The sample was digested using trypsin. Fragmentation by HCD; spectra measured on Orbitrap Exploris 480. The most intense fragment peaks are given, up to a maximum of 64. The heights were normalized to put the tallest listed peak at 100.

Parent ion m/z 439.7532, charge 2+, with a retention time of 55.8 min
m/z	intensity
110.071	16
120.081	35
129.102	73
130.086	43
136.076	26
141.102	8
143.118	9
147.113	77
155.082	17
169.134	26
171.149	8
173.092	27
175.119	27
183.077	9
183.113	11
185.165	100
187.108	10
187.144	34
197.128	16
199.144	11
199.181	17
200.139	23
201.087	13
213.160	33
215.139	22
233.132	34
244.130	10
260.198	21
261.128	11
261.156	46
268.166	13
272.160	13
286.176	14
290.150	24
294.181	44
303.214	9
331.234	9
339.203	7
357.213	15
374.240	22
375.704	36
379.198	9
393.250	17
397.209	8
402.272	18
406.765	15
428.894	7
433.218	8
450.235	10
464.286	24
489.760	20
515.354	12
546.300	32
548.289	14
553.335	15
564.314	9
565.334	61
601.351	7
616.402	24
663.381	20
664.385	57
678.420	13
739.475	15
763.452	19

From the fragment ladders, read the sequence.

Precursor record: m/z 439.7532 | charge 2+ | neutral mass 877.492 Da.

The y ladder begins at 19.018 (water plus a proton) and is read from the C-terminus:
y1 147.113: +128.095 = K
y2 294.181: +147.068 = F
y3 393.250: +99.069 = V
y4 464.286: +71.036 = A
y5 565.334: +101.048 = T
y6 678.420: +113.086 = L/I
Gap between the last y ion and the whole peptide (MH+): 200.08 = a gap (could be A + E, in either order)

Result: {200.08}LTAVFK, incomplete where a mass is shown. Mass does not tell L from I, so L stands for either.

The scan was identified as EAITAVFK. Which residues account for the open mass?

Gap 200.08 -> EA (200.080)
Whole peptide: calculated 877.491 Da, measured 877.492.

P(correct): 99%
Peak annotations:
m/z 147.113: y(1)+
m/z 129.102: y(1)-H2O+
m/z 565.334: y(5)+
m/z 294.181: y(2)+
m/z 130.086: y(1)-NH3+
m/z 120.081: imm F
m/z 173.092: a(2)+
m/z 464.286: y(4)+
m/z 393.250: y(3)+
m/z 357.213: internal AITA
m/z 286.176: a(3)+
m/z 678.420: y(6)+
m/z 201.087: b(2)+
m/z 272.160: internal TAV
m/z 183.077: b(2)-H2O+
m/z 397.209: b(4)-H2O+